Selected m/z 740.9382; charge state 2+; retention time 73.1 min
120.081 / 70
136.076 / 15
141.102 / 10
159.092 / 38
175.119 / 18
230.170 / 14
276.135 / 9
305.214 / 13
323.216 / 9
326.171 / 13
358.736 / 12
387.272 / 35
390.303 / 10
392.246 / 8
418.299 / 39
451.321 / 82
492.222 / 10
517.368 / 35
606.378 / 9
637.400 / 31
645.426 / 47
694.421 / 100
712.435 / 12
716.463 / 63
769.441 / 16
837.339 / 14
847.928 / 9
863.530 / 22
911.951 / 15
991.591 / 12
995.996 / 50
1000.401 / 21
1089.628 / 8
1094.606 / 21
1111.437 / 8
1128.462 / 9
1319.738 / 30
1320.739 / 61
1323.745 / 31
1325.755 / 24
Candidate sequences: {"[TMTpro]-SLTYPLDLVR": "confident, 99%"}
Modified residues: a TMTpro tag on the N-terminus | Formula: C62[13C]7H114N14[15N]2O19 | Monoisotopic mass: 1479.8622 Da | Error: -0.2 ppm | Source protein: Mitochondrial coenzyme A transporter SLC25A42 (Slc25a42, Q8R0Y8) | Protein's organism: Mus musculus | Order not fixed by the main ion series: L2-T3, P5-D7, L8-V9
Fragment annotation: 136.076 Y immonium, 175.119 y1, 305.214 tag ion, 326.171 PLD internal, 387.272 y3, 392.246 b1, 606.378 b3, 694.421 y6-H2O, 712.435 y6, 769.441 b4, 1089.628 y9, 1094.606 b7

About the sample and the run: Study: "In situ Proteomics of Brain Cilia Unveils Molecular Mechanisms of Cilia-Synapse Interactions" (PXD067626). The sample was taken from Mus musculus. Sample conditions: extract: streptavidin-enriched biotinylated proteins; fraction: fraction 7. Proteins were subjected to digestion with trypsin. The spectra were recorded with HCD fragmentation.